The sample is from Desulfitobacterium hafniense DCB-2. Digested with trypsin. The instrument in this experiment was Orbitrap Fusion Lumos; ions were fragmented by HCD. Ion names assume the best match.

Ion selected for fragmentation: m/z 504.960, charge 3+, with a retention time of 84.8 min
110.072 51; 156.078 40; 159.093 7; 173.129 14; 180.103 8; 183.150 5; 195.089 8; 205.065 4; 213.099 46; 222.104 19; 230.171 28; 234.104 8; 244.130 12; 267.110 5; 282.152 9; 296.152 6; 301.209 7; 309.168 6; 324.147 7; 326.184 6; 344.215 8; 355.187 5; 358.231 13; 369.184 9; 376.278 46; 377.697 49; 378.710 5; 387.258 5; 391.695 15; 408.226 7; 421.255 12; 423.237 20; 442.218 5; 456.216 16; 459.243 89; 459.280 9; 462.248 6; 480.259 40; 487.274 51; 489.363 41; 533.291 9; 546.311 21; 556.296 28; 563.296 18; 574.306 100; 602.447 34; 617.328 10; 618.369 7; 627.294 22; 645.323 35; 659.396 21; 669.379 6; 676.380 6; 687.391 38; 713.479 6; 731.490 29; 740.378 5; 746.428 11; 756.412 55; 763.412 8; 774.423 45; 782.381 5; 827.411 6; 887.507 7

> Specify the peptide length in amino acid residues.
Residues: 8.

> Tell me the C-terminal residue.
Lysine (K)

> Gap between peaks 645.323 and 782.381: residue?
Between the peaks lies a gap of 137.058, matching histidine (H), for which the residue mass is 137.059.

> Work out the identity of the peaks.
y1	376.28
y2	489.36
y3	602.45
y4	731.49
b1	344.22
b2	459.24
b3	645.32
b4	782.38
b4++	391.70
b5++	456.22
y4-H2O	713.48
b2-NH3	442.22
a3	617.33
imm(H)	110.07
imm(W)	159.09
tag ion	230.17

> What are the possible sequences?
[+229.1629]-NDWHELLK[+229.1629] [secure, 99%]

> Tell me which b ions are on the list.
b1, b2, b3, b4 and b5.

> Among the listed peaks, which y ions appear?
y1, y2, y3 and y4.

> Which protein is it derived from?
Uracil-DNA glycosylase (ung, B8FSV8), residues 6 to 13.